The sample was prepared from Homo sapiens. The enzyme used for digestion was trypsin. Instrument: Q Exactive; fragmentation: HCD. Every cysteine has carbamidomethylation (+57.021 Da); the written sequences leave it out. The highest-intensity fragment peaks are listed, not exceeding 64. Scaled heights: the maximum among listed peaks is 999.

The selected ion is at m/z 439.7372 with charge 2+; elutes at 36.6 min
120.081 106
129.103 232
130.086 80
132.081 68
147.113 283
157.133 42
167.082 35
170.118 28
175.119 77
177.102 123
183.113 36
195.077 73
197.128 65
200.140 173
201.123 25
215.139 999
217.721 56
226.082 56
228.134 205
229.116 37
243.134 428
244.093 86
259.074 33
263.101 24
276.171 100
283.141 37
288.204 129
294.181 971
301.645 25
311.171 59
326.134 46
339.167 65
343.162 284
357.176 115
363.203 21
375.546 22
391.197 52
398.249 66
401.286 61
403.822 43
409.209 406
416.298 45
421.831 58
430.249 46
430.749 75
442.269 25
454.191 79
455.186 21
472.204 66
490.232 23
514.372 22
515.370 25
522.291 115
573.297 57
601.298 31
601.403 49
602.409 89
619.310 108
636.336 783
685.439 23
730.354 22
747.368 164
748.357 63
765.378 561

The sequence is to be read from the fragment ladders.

The precursor ion (m/z 439.7372, charge 2+) has a neutral mass of 877.460 Da.

y ions read from the C-terminal end; the starting point is water plus a proton (19.018):
y1 147.113: +128.095 = K
y2 294.181: +147.068 = F
y3 409.209: +115.028 = D
y4 522.291: +113.082 = L/I
y5 636.336: +114.045 = N
y6 765.378: +129.042 = E
From: last y ion; to: whole peptide (MH+); difference: 113.09 = L/I

b series read N-terminus first; origin at a proton (1.007):
b2 243.134: +242.127 = maybe E + L/I, or K + N; order not shown
b3 357.176: +114.042 = N

LENIDFK, calculated mass 877.455 Da, is the peptide that was matched. Note that the steps do not separate L from I.

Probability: 99%
Interpreted peaks:
mz,ion
120.081,imm(F)
129.103,y1-H2O
130.086,y1-NH3
147.113,y1
200.140,NI-CO internal
215.139,a2
226.082,EN-H2O internal
228.134,NI internal
243.134,b2
244.093,EN internal
263.101,DF internal
276.171,y2-H2O
294.181,y2
339.167,b3-H2O
343.162,NID internal
357.176,b3
391.197,y3-H2O
409.209,y3
472.204,ENID internal
490.232,NIDF internal
522.291,y4
619.310,y5-NH3
636.336,y5
747.368,y6-H2O
748.357,y6-NH3
765.378,y6